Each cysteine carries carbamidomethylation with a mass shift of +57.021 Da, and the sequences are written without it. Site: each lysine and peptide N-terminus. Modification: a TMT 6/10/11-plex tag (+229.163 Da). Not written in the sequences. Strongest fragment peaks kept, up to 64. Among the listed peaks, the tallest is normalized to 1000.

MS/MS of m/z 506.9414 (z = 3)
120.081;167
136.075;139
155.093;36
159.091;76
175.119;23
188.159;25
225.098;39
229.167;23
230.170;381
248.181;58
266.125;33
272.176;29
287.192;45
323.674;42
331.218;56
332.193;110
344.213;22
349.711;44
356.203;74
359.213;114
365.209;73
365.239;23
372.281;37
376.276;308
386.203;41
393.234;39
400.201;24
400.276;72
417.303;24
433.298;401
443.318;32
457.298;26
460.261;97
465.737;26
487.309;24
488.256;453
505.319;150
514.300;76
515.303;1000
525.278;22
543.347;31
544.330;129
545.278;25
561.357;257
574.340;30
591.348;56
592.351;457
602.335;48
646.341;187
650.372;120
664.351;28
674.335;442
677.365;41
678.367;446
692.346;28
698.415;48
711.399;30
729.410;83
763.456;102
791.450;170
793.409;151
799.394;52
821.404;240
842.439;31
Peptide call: EEWFHQGK (confidence 99%)
Modifications: only the fixed ones
Chemical formula: C65[13C]8H105N15[15N]2O18
Calculated monoisotopic mass: 1517.8033 Da
Matched intensity: 46%
Cleavages seen: 7 of 7
Source protein: RCG36779 (rCG_36779, A6JSG8)
Protein's organism: Rattus norvegicus
Measured neutral mass: 1517.802 Da
What each peak is:
ion	m/z
y1+	376.276
y2+	433.298
y3+	561.357
y4+	698.415
y4++	349.711
b1+	359.213
b2+	488.256
b3+	674.335
b4+	821.404
y3-H2O+	543.347
y3-NH3+	544.330
a1+	331.218
a2+	460.261
a3+	646.341
a4+	793.409
imm. F	120.081
imm. W	159.091
tag ion	230.170

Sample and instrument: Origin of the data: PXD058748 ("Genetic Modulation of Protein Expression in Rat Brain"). The sample derives from Rattus norvegicus. Conditions of this sample: material: whole brain. Protease for the digest: trypsin. The instrument was Orbitrap Fusion, and the fragmentation method was HCD.